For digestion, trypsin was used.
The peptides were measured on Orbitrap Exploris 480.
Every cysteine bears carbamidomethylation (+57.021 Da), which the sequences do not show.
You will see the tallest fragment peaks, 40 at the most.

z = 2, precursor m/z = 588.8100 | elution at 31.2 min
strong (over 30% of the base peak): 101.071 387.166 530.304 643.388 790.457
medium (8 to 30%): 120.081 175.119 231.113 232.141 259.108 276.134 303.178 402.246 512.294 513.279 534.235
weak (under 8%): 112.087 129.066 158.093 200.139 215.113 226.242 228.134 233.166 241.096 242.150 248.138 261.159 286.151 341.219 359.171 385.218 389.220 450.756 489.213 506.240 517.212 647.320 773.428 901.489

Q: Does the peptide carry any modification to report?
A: Affirmative: cyclisation to pyroglutamate on the N-terminus.

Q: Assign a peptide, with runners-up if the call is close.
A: (-17.03)-QFQFIQVAGR
Confidence: 0.99

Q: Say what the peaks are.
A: y1 175.119 | y2 232.141 | y3 303.178 | y4 402.246 | y5 530.304 | y6 643.388 | y7 790.457 | b2 259.108 | b3 387.166 | b4 534.235 | b5 647.320 | y1-NH3 158.093 | y2-NH3 215.113 | y3-NH3 286.151 | y4-NH3 385.218 | y5-NH3 513.279 | y7-NH3 773.428 | y8-NH3 901.489 | b2-H2O 241.096 | b4-NH3 517.212 | a2 231.113 | a3 359.171 | a4 506.240 | internal AG 129.066 | internal QV-CO 200.139 | internal QV 228.134 | internal FI-CO 233.166 | internal IQ 242.150 | internal FQ-CO 248.138 | internal FI 261.159 | internal FQ 276.134 | internal IQV 341.219 | internal QFI 389.220 | Imm-Q 101.071 | Imm-R-NH3 112.087 | Imm-F 120.081

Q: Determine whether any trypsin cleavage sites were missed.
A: Missed cleavages: none.

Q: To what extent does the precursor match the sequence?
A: Computed m/z 588.8116, giving -2.8 ppm error.

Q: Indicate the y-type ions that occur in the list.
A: y1, y2, y3, y4, y5, y6 and y7.